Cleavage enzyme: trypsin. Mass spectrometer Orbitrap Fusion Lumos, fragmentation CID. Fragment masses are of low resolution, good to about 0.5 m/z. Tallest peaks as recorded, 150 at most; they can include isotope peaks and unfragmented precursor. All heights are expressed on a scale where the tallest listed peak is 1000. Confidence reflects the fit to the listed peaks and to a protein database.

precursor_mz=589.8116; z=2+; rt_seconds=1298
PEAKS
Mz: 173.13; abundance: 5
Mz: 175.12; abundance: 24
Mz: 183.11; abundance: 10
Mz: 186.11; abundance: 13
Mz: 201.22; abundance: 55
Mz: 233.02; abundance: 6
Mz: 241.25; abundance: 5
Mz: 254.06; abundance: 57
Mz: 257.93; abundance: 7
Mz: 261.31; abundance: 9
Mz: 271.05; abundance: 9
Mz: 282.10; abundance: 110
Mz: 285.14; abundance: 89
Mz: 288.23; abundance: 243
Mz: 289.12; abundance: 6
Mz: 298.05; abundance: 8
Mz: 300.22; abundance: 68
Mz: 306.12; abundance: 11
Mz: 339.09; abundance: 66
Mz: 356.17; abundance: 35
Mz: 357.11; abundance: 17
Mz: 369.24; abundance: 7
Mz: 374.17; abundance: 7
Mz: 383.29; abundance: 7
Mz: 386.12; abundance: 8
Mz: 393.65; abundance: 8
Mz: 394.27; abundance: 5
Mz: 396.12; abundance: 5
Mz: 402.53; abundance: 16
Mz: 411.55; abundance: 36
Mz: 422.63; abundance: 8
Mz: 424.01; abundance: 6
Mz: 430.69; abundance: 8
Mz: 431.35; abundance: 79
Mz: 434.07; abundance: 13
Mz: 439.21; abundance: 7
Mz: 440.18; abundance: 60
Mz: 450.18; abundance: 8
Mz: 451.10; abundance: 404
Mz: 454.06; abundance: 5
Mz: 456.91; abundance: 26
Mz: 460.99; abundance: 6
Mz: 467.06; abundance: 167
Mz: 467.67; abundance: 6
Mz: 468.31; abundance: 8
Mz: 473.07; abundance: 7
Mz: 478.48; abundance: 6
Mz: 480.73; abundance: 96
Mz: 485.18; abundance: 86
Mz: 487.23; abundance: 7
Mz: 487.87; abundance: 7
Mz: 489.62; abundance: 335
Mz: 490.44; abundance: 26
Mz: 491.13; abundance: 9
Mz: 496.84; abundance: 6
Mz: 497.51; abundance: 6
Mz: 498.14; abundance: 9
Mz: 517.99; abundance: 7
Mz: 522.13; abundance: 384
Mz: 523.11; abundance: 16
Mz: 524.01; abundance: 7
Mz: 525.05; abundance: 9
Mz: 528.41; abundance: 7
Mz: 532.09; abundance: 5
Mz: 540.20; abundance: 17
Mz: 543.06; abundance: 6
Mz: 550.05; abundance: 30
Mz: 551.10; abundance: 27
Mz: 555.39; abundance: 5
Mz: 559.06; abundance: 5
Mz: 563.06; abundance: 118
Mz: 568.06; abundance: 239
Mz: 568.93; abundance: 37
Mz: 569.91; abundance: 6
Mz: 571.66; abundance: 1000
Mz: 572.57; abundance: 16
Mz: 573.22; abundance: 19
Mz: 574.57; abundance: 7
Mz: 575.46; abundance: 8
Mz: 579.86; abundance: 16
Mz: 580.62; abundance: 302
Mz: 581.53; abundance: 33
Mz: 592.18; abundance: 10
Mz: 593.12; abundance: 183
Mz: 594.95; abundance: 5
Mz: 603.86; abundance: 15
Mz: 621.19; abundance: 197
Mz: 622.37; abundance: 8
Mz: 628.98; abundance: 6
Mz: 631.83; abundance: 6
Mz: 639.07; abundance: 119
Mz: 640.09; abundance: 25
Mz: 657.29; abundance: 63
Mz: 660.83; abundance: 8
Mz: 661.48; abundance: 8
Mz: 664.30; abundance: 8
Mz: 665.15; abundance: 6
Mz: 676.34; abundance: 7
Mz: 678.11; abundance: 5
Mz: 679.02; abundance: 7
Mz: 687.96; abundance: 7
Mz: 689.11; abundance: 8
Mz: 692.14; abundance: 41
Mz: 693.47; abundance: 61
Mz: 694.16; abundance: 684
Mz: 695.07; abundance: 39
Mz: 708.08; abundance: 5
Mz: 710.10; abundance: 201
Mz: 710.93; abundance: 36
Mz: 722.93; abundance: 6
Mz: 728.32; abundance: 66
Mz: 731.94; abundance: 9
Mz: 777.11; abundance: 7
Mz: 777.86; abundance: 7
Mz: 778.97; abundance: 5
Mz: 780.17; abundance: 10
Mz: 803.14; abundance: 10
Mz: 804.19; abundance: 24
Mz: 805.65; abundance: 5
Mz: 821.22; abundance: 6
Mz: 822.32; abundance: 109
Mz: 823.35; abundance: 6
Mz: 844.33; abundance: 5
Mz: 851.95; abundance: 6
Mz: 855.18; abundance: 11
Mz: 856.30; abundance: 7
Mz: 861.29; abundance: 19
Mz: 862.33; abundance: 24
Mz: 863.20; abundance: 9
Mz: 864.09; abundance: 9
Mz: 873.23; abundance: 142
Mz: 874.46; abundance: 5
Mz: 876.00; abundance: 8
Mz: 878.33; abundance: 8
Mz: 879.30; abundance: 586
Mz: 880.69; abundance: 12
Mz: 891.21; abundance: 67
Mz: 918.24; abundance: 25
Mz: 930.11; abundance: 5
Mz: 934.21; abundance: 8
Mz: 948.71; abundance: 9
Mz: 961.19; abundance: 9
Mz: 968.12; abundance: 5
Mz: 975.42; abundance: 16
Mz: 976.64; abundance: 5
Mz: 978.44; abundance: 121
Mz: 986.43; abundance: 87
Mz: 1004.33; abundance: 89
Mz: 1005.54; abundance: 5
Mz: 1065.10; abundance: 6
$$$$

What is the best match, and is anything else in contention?
EAVGQTAAYIR, 0.99

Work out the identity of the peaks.
694.16 y6, 879.30 y8, 451.10 y3, 522.13 y4, 489.62 y9^2+, 580.62 parent-H2O^2+, 568.06 b6-H2O, 710.10 b8-H2O, 593.12 y5, 467.06 b5-H2O, 873.23 b9-H2O, 978.44 y9, 639.07 b7-H2O, 282.10 b3-H2O, 822.32 y7, 480.73 y9-H2O^2+, 1004.33 b10, 986.43 b10-H2O, 485.18 b5, 891.21 b9, 728.32 b8, 339.09 b4-H2O, 657.29 b7, 440.18 y8^2+, 695.07 y6 isotope, 568.93 b6-H2O isotope, 411.55 y7^2+, 710.93 b8-H2O isotope, 175.12 y1, 862.33 y8-NH3, 804.19 y7-H2O, 523.11 y4 isotope, 863.20 y8-NH3 isotope, 823.35 y7 isotope